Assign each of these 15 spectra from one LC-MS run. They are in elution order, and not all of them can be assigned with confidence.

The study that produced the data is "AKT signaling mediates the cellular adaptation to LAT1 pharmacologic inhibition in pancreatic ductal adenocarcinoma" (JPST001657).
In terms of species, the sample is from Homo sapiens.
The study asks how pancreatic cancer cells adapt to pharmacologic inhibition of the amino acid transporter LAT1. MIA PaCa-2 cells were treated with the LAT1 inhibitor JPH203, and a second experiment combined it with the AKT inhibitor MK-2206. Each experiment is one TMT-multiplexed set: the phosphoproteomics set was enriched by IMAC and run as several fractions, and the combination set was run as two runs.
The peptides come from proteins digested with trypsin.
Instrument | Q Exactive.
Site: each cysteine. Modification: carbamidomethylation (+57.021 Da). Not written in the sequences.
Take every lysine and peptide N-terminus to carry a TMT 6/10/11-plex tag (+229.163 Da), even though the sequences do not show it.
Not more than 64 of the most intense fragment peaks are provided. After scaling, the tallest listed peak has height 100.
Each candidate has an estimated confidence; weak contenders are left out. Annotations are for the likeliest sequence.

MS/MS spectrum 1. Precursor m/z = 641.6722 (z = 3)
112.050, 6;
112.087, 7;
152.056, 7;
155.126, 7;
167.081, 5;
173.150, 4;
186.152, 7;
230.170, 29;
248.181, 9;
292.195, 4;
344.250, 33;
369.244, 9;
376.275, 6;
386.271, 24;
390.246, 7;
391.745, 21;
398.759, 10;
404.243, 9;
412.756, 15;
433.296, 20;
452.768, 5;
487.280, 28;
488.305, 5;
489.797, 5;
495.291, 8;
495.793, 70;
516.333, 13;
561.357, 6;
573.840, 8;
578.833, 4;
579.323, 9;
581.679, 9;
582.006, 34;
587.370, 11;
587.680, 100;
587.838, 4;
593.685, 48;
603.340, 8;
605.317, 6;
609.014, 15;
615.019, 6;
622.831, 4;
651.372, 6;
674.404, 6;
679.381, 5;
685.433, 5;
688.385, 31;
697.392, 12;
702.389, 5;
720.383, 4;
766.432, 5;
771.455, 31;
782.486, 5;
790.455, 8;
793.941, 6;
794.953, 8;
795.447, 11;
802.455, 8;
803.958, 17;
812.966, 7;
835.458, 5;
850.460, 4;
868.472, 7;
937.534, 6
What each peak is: 112.087 imm(R-NH3); 230.170 intact tag; 376.275 y1; 386.271 b1; 404.243 b6-NH3++; 412.756 b6++; 433.296 y2; 452.768 b7-NH3++; 495.793 b8-H3PO4++; 516.333 y3-CH4SO; 579.323 y9-H3PO4++; 587.370 y4-CH4SO; 587.838 b10-H3PO4++; 609.014 precursor-H3PO4+++; 651.372 y4; 674.404 y5-CH4SO; 720.383 y5-H2O; 771.455 y6-CH4SO; 835.458 y6
Ranking: {"RPAGGRPS[Phospho]PSAM[Oxidation]GK": "99%"}

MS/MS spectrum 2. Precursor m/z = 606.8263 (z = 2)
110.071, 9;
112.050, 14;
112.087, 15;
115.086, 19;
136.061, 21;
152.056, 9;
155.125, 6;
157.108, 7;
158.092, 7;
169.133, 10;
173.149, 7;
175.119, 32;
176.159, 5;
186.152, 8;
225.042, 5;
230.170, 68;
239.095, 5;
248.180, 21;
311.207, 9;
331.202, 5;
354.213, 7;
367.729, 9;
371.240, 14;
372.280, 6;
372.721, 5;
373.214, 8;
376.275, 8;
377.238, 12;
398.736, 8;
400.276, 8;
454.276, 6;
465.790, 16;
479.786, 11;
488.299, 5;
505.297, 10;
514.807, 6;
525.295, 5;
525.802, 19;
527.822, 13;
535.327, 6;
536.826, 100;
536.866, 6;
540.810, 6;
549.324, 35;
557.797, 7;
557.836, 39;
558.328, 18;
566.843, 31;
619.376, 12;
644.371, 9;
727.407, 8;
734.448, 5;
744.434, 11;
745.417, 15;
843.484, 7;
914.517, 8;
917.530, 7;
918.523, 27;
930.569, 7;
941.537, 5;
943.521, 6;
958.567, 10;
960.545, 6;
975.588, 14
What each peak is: 112.087 imm(R-NH3); 157.108 y1-H2O; 158.092 y1-NH3; 175.119 y1; 230.170 intact tag; 354.213 y3-NH3; 371.240 y3; 372.721 b4-H3PO4++; 377.238 b1; 454.276 y4-H3PO4; 505.297 b2; 557.836 precursor-H3PO4++; 644.371 b3-NH3; 744.434 b4-H3PO4
Ranking: {"FQRT[Phospho]PVR": "99%"}

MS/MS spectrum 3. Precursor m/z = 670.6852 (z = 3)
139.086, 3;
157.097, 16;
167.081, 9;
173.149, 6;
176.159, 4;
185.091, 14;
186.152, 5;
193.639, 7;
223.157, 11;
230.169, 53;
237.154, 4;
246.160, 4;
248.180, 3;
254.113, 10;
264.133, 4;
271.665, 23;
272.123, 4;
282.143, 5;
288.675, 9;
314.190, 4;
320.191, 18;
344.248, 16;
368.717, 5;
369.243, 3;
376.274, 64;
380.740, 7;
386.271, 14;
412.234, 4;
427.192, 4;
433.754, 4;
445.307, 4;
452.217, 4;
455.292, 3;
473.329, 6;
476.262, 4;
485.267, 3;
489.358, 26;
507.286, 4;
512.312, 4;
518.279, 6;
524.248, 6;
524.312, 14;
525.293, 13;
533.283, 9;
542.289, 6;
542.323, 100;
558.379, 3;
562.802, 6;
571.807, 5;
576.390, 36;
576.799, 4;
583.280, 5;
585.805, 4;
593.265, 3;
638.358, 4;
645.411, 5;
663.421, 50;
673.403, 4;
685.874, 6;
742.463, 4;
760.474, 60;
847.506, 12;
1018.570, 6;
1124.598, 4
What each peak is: 157.097 internal-PS-CO; 167.081 internal-PS-H2O; 185.091 internal-PS; 193.639 b1++; 230.169 intact tag; 237.154 b2++; 254.113 internal-SPS-H2O; 264.133 internal-PPS-H2O; 271.665 b3-H3PO4++; 272.123 internal-SPS; 282.143 internal-PPS; 320.191 b4-H3PO4++; 368.717 b5-H3PO4++; 376.274 y1; 380.740 y5++; 386.271 b1; 412.234 b6-H3PO4++; 427.192 internal-PSAGN; 445.307 a2; 452.217 b6-H2O++; 455.292 b2-H2O; 476.262 b8-H3PO4++; 489.358 y2; 524.248 internal-PPSAGN; 533.283 b9-H3PO4++; 542.323 b3-H3PO4; 558.379 y3-H2O; 576.390 y3; 576.799 b10-H3PO4++; 645.411 y4-H2O; 663.421 y4; 685.874 y12++; 742.463 y5-H2O; 760.474 y5; 847.506 y6; 1018.570 y8
Ranking: {"RSS[Phospho]PPSAGNSPSSLK": "95%"}

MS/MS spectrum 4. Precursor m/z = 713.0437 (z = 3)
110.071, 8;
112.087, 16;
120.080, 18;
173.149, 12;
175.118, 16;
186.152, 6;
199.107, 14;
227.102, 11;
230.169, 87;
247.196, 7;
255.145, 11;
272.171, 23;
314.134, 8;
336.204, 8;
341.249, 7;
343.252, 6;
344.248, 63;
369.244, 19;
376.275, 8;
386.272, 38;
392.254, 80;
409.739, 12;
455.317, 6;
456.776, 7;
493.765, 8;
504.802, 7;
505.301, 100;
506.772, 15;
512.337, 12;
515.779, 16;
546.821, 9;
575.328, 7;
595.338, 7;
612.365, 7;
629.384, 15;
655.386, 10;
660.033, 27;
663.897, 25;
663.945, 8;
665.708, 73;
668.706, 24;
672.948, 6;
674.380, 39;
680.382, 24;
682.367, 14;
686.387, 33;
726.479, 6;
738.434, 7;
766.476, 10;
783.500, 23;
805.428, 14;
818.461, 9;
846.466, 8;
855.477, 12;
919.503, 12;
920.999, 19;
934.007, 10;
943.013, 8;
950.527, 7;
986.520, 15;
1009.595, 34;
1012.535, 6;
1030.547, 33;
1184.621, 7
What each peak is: 112.087 imm(R-NH3); 120.080 imm(F); 175.118 y1; 230.169 intact tag; 255.145 y2-NH3; 272.171 y2; 314.134 internal-PES; 386.272 b1; 392.254 y5++; 456.776 y6++; 505.301 y7++; 512.337 internal-GPK; 515.779 b7-H3PO4++; 546.821 y8-H3PO4++; 595.338 b3-NH3; 612.365 b3; 680.382 precursor-H3PO4+++; 682.367 b4-NH3; 726.479 y4; 738.434 internal-PEGPK; 766.476 y5-NH3; 783.500 y5; 846.466 b5; 1009.595 y7; 1030.547 b7-H3PO4
Ranking: {"RPESFTT[Phospho]PEGPKPR": "98%"}

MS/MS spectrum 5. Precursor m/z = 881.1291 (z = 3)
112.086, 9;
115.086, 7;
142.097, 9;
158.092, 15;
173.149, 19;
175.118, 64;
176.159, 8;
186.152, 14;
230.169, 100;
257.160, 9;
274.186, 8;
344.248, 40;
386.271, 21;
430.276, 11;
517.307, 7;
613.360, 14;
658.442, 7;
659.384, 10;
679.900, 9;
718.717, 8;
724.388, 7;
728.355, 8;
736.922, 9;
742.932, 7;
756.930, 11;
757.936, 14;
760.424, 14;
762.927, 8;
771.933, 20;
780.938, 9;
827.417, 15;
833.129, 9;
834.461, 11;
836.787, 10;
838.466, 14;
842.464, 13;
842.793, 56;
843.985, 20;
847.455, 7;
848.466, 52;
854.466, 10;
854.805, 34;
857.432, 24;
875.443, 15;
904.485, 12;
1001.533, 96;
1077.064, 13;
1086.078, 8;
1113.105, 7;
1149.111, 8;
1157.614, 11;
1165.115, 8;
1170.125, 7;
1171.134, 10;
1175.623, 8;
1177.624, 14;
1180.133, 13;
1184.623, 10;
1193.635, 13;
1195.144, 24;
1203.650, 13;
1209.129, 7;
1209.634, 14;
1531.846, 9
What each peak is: 112.086 imm(R-NH3); 158.092 y1-NH3; 175.118 y1; 230.169 intact tag; 257.160 y2-NH3; 274.186 y2; 386.271 b1; 430.276 y4; 517.307 y5; 613.360 b4-H3PO4; 659.384 y7; 679.900 y12++; 736.922 y13++; 760.424 y8; 771.933 b10-H3PO4++; 843.985 y15++; 847.455 y9; 848.466 precursor-H3PO4+++; 857.432 b6-H3PO4; 875.443 precursor-NH3+++; 904.485 y10; 1001.533 y11; 1086.078 b18-H3PO4++
Ranking: {"RASS[Phospho]EDTLNKPGSTAASGVVR": "55%", "RAS[Phospho]SEDTLNKPGSTAASGVVR": "30%", "RASSEDT[Phospho]LNKPGSTAASGVVR": "10%"}
Same sequence; the site is what is uncertain.

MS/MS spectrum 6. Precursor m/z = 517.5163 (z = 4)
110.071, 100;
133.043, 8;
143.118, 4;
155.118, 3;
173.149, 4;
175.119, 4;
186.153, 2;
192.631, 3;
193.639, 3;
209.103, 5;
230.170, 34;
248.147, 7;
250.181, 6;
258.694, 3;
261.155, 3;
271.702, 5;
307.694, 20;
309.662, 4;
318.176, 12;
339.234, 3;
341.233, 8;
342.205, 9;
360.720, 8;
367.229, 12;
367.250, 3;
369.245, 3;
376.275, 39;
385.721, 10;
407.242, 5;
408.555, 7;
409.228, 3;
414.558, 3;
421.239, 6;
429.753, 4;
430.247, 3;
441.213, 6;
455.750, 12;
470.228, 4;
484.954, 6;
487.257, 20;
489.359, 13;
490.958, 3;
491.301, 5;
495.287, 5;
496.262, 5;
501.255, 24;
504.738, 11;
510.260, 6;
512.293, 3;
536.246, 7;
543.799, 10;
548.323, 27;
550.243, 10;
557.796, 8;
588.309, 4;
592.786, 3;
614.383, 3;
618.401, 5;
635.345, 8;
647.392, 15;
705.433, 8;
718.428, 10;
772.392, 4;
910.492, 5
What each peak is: 110.071 imm(H); 133.043 imm(C(cam)); 193.639 b1++; 209.103 internal-HA; 230.170 intact tag; 250.181 b2++; 307.694 b3++; 342.205 b4-H3PO4++; 376.275 y1; 385.721 b5-H3PO4++; 421.239 b6-H3PO4++; 470.228 b6++; 491.301 y2; 501.255 b7-H3PO4++; 548.323 y3; 550.243 b7++; 557.796 b8-H3PO4++; 614.383 b3; 647.392 y4; 718.428 y5
Ranking: {"RLDS[Phospho]SACLHAVGDK": "90%", "RLDSS[Phospho]ACLHAVGDK": "5%"}
Same sequence; the site is what is uncertain.

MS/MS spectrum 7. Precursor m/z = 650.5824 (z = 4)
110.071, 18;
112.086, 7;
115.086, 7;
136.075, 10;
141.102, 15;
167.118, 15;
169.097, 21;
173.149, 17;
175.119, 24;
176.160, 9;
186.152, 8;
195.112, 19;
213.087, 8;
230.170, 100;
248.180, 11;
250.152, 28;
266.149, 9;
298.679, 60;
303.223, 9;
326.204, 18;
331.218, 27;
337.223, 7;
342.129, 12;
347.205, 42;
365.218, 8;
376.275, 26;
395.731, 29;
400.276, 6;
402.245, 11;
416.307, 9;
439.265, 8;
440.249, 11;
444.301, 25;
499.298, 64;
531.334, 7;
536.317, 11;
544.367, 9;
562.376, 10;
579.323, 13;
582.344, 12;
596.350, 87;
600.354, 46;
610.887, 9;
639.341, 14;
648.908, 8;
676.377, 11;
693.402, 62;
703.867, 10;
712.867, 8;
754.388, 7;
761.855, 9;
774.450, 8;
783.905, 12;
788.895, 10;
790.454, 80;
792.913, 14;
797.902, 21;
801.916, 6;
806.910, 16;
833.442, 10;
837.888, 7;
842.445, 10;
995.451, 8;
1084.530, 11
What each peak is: 112.086 imm(R-NH3); 141.102 internal-PA-CO; 167.118 internal-PP-CO; 169.097 internal-PA; 175.119 y1; 195.112 internal-PP; 230.170 intact tag; 250.152 y5++; 266.149 internal-PPA; 298.679 y6++; 303.223 a1; 331.218 b1; 347.205 y7++; 365.218 internal-PPAV; 395.731 y8++; 402.245 y4; 416.307 a2; 444.301 b2; 499.298 y5; 531.334 b3; 579.323 y6-NH3; 596.350 y6; 600.354 b4-H3PO4; 676.377 y7-NH3; 693.402 y7; 712.867 b12-H3PO4++; 761.855 b12++; 790.454 y8; 806.910 b14-H3PO4++
Ranking: {"TLSS[Phospho]PSNRPSGETSVPPPPAVGR": "90%"}

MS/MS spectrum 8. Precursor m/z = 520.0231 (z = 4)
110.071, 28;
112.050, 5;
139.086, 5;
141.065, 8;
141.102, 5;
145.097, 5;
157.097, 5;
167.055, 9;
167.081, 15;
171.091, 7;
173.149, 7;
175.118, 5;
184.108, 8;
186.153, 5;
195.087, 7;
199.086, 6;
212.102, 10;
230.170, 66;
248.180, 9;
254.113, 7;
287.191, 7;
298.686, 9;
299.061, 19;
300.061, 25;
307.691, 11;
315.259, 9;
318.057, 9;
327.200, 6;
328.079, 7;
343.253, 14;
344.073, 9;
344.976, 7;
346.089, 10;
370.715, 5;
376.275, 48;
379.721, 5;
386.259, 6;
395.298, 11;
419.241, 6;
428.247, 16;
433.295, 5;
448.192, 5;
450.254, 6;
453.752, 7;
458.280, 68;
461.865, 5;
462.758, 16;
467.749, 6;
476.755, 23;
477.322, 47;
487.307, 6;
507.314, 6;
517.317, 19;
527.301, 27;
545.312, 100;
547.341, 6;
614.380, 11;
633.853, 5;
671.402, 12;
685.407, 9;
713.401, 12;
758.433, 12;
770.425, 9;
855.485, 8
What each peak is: 110.071 imm(H); 195.087 internal-GH; 230.170 intact tag; 298.686 y3-H2O++; 307.691 y3++; 315.259 a1; 327.200 y4-H2O++; 343.253 b1; 370.715 y5-H2O++; 376.275 y1; 379.721 y5++; 419.241 y6-H2O++; 428.247 y6++; 458.280 b2; 462.758 y7-H3PO4++; 477.322 y2; 517.317 a3; 527.301 b3-H2O; 545.312 b3; 614.380 y3; 633.853 y11-H3PO4++; 671.402 y4; 685.407 a5; 713.401 b5; 758.433 y5; 770.425 b6; 855.485 y6
Ranking: {"LDSPAGTALS[Phospho]PSGHTK": "95%"}

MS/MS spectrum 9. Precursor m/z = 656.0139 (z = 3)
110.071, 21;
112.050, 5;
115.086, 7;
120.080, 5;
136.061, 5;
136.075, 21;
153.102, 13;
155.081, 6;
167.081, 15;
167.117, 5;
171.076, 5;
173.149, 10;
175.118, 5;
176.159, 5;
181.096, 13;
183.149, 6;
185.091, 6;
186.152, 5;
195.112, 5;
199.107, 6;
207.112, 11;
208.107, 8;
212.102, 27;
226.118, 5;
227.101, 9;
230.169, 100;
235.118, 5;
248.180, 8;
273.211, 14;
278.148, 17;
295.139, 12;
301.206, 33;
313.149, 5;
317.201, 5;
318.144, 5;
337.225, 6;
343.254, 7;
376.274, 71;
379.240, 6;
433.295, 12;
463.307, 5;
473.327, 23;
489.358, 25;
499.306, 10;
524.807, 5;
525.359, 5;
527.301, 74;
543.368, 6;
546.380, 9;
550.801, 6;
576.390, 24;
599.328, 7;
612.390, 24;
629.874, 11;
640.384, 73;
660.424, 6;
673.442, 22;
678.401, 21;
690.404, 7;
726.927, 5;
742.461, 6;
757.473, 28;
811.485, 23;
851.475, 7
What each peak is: 230.169 intact tag; 273.211 a1; 295.139 internal-PNT-H2O; 301.206 b1; 313.149 internal-PNT; 337.225 y4++; 376.274 y1; 489.358 y2; 499.306 a3; 527.301 b3; 576.390 y3; 612.390 a4; 640.384 b4; 673.442 y4; 742.461 y5-H3PO4; 851.475 b6
Ranking: {"APELPNTSSS[Phospho]PSLK": "65%", "APELPNTS[Phospho]SSPSLK": "15%", "APELPNT[Phospho]SSSPSLK": "10%", "APELPNTSS[Phospho]SPSLK": "10%"}
Same sequence; the site is what is uncertain.

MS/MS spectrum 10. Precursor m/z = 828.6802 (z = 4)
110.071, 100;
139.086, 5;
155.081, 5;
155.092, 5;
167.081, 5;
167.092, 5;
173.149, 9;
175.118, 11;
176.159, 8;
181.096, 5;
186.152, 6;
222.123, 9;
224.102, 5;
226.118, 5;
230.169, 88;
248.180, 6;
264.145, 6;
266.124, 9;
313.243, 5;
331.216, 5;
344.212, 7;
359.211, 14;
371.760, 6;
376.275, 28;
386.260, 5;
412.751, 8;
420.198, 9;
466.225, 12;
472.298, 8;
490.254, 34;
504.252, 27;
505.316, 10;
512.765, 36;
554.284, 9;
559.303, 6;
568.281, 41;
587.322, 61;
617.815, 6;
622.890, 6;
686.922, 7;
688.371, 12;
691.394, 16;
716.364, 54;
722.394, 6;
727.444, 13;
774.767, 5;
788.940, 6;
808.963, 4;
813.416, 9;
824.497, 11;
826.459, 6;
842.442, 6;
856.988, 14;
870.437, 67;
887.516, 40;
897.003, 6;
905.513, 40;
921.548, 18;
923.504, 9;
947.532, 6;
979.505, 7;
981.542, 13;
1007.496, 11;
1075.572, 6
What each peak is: 110.071 imm(H); 155.081 internal-PG; 230.169 intact tag; 266.124 internal-HQ; 331.216 a1; 359.211 b1; 376.275 y1; 420.198 internal-PGHQ; 472.298 b2; 504.252 b7++; 505.316 y2; 568.281 b8++; 587.322 b3; 617.815 b9++; 622.890 y6++; 686.922 y7++; 688.371 a4; 691.394 y3; 716.364 b4; 813.416 b5; 826.459 internal-PNEQK; 842.442 a6; 856.988 y10++; 870.437 b6; 887.516 y5; 897.003 y11-NH3++; 905.513 y11++; 979.505 a7; 1007.496 b7
Ranking: {"ELDEPGHQVST[Phospho]PPNEQKPVWEK": "75%", "ELDEPGHQVS[Phospho]TPPNEQKPVWEK": "25%"}
Same sequence; the site is what is uncertain.

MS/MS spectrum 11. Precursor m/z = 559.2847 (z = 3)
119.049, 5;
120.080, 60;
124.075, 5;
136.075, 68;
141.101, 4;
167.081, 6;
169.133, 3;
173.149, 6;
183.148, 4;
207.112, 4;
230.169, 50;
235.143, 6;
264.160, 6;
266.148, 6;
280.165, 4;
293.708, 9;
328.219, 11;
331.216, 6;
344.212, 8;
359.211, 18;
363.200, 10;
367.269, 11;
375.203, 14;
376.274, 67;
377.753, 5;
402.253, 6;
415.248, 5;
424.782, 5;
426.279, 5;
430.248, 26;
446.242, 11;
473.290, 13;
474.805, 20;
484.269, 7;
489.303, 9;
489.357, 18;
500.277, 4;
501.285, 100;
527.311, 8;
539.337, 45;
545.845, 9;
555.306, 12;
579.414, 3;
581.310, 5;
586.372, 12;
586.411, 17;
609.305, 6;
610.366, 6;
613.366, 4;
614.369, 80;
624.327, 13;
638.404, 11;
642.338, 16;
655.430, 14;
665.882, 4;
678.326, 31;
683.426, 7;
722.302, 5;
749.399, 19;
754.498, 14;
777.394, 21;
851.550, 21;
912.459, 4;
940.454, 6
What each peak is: 136.075 imm(Y); 230.169 intact tag; 331.216 a1; 359.211 b1; 376.274 y1; 446.242 b2; 539.337 y2; 581.310 a3; 609.305 b3; 638.404 y3; 678.326 b4-H3PO4; 777.394 b5-H3PO4; 940.454 b6-H3PO4
Ranking: {"ESYS[Phospho]VYVYK": "98%"}

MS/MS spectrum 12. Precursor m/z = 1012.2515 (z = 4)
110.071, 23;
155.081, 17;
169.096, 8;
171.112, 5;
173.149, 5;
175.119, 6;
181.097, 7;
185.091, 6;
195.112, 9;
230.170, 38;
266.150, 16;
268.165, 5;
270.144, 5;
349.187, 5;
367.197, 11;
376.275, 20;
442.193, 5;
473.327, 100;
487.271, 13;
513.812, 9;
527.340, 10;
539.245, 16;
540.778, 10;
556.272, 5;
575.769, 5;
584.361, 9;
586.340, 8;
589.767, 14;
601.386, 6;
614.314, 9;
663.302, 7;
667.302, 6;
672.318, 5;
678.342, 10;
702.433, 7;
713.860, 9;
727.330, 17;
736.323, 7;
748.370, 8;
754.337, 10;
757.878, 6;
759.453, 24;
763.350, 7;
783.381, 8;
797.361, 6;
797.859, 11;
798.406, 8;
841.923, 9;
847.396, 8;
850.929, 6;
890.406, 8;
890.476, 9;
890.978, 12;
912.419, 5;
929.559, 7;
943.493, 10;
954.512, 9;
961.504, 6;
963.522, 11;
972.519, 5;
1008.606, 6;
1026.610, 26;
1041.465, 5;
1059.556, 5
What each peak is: 110.071 imm(H); 155.081 internal-PG; 169.096 internal-AP; 171.112 internal-GL; 185.091 internal-SP; 195.112 internal-PP; 230.170 intact tag; 266.150 internal-APP; 268.165 internal-PGL; 270.144 internal-PAT; 367.197 internal-PPAT; 376.275 y1; 442.193 internal-PATGD; 473.327 y2; 487.271 b3-H3PO4; 513.812 y8++; 539.245 internal-PPATGD; 540.778 b8-H3PO4++; 584.361 y3-NH3; 586.340 b4-H3PO4; 589.767 b8++; 601.386 y3; 614.314 b9-H3PO4++; 663.302 b9++; 678.342 b10-H3PO4++; 702.433 y4; 713.860 b11-H3PO4++; 727.330 b10++; 754.337 b11-NH3++; 759.453 y5; 783.381 b5; 797.361 b12-H2O++; 797.859 b12-NH3++; 890.406 b14-H2O++; 890.476 y16++; 890.978 y16++ iso1; 912.419 b6; 929.559 y7; 943.493 b7-H3PO4; 961.504 y18++; 1008.606 y8-H2O; 1026.610 y8; 1041.465 b7
Ranking: {"TSS[Phospho]VVEEHFQASVSPTEAAPPATGDQSPGLGTQPK": "40%", "TS[Phospho]SVVEEHFQASVSPTEAAPPATGDQSPGLGTQPK": "35%", "T[Phospho]SSVVEEHFQASVSPTEAAPPATGDQSPGLGTQPK": "25%"}
Same sequence; the site is what is uncertain.

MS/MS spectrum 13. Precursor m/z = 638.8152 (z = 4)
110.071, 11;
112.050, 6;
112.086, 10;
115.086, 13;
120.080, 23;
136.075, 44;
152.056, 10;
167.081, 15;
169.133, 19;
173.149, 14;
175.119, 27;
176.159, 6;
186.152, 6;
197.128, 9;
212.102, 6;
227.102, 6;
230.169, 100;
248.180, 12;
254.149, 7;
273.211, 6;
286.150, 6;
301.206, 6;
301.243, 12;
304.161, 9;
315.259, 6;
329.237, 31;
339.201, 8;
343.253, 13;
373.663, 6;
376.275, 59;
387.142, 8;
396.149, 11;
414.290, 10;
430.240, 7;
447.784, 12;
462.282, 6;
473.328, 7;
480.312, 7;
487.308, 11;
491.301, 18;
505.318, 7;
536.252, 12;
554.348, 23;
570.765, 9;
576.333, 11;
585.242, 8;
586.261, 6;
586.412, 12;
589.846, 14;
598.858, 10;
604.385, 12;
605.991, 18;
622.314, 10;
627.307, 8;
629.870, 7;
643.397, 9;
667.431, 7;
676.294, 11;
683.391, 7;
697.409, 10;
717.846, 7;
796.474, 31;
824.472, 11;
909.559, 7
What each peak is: 112.086 imm(R-NH3); 136.075 imm(Y); 230.169 intact tag; 254.149 internal-PVG; 376.275 y1; 491.301 y2; 536.252 b9-H3PO4++; 585.242 b9++; 604.385 y3; 676.294 b11-H2O++; 717.846 b12-H3PO4++; 824.472 y5
Ranking: {"SDRGS[Phospho]GQGDSLYPVGYLDK": "60%", "S[Phospho]DRGSGQGDSLYPVGYLDK": "25%"}
Same sequence; the site is what is uncertain.

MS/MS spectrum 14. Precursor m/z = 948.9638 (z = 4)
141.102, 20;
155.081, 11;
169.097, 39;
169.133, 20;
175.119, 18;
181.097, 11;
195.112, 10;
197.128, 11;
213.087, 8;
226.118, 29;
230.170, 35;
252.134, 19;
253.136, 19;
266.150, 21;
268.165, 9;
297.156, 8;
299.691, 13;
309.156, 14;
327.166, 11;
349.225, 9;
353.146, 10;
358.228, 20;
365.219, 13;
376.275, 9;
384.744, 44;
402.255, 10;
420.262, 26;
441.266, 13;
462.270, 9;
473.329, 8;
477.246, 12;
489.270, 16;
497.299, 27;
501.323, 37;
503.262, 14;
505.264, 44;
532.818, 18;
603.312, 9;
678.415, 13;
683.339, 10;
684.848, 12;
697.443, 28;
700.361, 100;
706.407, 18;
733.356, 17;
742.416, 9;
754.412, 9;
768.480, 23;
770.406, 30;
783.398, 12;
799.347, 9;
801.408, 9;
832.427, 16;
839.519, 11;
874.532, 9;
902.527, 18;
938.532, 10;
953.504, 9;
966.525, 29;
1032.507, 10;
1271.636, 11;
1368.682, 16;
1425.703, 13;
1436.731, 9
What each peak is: 175.119 y1; 226.118 internal-PAG; 230.170 intact tag; 252.134 internal-PPG; 266.150 internal-PPA; 268.165 internal-APV; 327.166 internal-PAGT; 358.228 b2; 365.219 internal-PAPV; 441.266 b3-CH4SO; 462.270 internal-PPAPV; 505.264 b3; 603.312 y5; 683.339 y6-NH3; 700.361 y6; 706.407 b6-CH4SO; 742.416 a6; 770.406 b6; 783.398 y7-H3PO4; 902.527 b8-CH4SO; 938.532 a8; 953.504 y9-H3PO4; 966.525 b8; 1436.731 y14-H3PO4
Ranking: {"GAM[Oxidation]PPAPVPAGTPAPPGPATM[Oxidation]MPDGTLGLT[Phospho]PPTTER": "50%", "GAM[Oxidation]PPAPVPAGT[Phospho]PAPPGPATMM[Oxidation]PDGTLGLTPPTTER": "15%", "GAM[Oxidation]PPAPVPAGT[Phospho]PAPPGPATM[Oxidation]MPDGTLGLTPPTTER": "15%", "GAM[Oxidation]PPAPVPAGTPAPPGPATM[Oxidation]MPDGT[Phospho]LGLTPPTTER": "10%"}
Same sequence; the site is what is uncertain.

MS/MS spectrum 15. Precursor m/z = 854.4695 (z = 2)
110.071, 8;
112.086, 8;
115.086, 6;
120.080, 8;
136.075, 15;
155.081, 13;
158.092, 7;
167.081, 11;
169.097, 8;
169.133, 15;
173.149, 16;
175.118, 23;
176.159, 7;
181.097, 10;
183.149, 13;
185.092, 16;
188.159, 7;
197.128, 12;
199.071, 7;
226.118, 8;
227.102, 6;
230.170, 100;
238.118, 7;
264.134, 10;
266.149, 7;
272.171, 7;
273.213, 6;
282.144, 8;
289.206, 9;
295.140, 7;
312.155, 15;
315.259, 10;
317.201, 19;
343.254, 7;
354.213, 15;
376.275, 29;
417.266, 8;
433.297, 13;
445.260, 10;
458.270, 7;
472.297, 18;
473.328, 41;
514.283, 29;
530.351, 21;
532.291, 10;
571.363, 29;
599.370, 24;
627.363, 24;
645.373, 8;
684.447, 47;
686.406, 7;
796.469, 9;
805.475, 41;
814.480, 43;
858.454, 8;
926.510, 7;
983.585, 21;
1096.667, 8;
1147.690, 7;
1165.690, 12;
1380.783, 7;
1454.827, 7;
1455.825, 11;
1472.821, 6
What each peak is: 112.086 imm(R-NH3); 158.092 y1-NH3; 175.118 y1; 230.170 intact tag; 289.206 a1; 317.201 b1; 354.213 y3-NH3; 417.266 a2; 445.260 b2; 458.270 y4; 514.283 b3-H3PO4; 627.363 b4-H3PO4; 805.475 precursor-H3PO4++; 926.510 b7-H3PO4; 983.585 y9; 1096.667 y10; 1165.690 y11-H3PO4
Ranking: {"SQS[Phospho]LPTTLLSPVR": "90%"}